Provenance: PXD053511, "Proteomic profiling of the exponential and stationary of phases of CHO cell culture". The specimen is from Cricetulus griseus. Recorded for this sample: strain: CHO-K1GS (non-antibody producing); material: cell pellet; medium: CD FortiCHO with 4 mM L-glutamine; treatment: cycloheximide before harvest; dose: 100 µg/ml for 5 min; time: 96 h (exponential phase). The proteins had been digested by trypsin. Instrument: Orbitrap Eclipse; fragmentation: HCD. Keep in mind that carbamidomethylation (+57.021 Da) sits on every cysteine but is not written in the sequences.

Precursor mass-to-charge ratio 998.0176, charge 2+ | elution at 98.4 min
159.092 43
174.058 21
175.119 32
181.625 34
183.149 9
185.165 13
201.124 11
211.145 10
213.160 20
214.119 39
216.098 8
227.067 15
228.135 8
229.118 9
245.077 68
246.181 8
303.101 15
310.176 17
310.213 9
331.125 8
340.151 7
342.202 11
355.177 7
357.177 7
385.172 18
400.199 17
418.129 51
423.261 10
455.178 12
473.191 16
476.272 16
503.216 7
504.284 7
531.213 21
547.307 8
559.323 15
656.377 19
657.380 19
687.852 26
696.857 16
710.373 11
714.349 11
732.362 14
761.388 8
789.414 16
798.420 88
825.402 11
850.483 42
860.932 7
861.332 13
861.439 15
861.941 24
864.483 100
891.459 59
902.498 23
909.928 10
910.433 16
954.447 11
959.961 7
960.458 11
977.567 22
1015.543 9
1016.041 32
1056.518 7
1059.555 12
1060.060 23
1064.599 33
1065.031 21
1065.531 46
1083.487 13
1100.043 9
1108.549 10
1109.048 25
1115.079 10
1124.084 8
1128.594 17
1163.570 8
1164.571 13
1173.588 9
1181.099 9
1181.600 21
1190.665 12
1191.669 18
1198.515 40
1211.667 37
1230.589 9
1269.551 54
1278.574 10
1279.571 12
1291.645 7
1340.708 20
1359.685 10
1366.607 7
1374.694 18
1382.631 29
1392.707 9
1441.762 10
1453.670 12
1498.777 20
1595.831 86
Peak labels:
310.176  y(2) +YK
423.261  y(3) +L
864.483  y(8)
977.567  y(9) +L
1064.599  y(10) +S
1211.667  y(11) +F
1340.708  y(12) +E
1441.762  y(13) +T
1498.777  y(14) +G
1595.831  y(15) +P
798.420  y(15)(2+)
891.459  y(16)(2+) +W
214.119  b(2) +VN
400.199  b(3) +W
789.414  y(15)-18(2+)
385.172  internal-PGTE
159.092  immonium W
Sequences that fit:
- VNWPGTEFSLPTSGVLYK: 99%
Mods: none | Elemental formula: C94H139N21O27 | Backbone bonds with an ion: 11 of 17 | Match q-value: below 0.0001 | Observed mass: 1994.021 Da | Residues the ladder does not order: V1-N2, P11-V15, Y17-K18
Probably mixed in: VLEVAKDFPEYTFAIADEEDYATEVK, charge 3, m/z 998.16; its peaks: b(2) 213.160, y(2) 246.181, b(3) 342.202, y(4) 476.272, y(5) 547.307, y(6) 710.373, y(7) 825.402, b(8) 902.498, y(8) 954.447, y(9) 1083.487, b(10) 1128.594, y(10) 1198.515, y(11) 1269.551, y(12) 1382.631, b(12) 1392.707, y(13) 1453.670